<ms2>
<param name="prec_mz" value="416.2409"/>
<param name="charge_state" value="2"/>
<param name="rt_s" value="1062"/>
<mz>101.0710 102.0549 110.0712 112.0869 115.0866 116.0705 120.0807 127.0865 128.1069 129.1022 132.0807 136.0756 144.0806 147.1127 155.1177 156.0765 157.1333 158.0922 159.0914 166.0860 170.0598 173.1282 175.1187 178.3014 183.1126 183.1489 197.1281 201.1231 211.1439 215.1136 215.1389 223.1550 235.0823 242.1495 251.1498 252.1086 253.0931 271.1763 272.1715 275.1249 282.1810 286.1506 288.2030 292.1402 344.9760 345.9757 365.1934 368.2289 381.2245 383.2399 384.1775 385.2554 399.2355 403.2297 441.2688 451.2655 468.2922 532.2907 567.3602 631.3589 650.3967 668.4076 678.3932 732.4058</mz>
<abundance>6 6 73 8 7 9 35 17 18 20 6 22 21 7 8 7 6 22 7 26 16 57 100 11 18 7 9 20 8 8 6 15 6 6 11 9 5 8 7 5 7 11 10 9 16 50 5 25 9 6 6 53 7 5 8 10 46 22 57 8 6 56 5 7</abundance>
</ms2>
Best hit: VTVM[Oxidation]PLR
Confidence: 99%
Other contenders: none in contention
Mods: oxidation on M4 | Monoisotopic mass: 830.4684 Da | Mass error: -1.4 ppm | Explained intensity: 47% | Backbone bonds with an ion: 6 of 6 | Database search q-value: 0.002 | Precursor neutral mass: 830.467 Da | Termini: one end was not made by the enzyme
Fragment ions:
112.09 → Imm-R-NH3
158.09 → y1-NH3+
173.13 → a2+
175.12 → y1+
183.11 → b2-H2O+
201.12 → b2+
271.18 → y2-NH3+
282.18 → b3-H2O+
288.20 → y2+
368.23 → y3-NH3+
385.26 → y3+
468.29 → y4-CH4SO+
532.29 → y4+
567.36 → y5-CH4SO+
631.36 → y5+
668.41 → y6-CH4SO+
732.41 → y6+

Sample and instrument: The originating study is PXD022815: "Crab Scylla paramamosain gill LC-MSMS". Species of origin: Scylla paramamosain. Enzymatic digestion was performed using trypsin. The peptide ions were fragmented by HCD; the mass spectrometer was Orbitrap Fusion Lumos.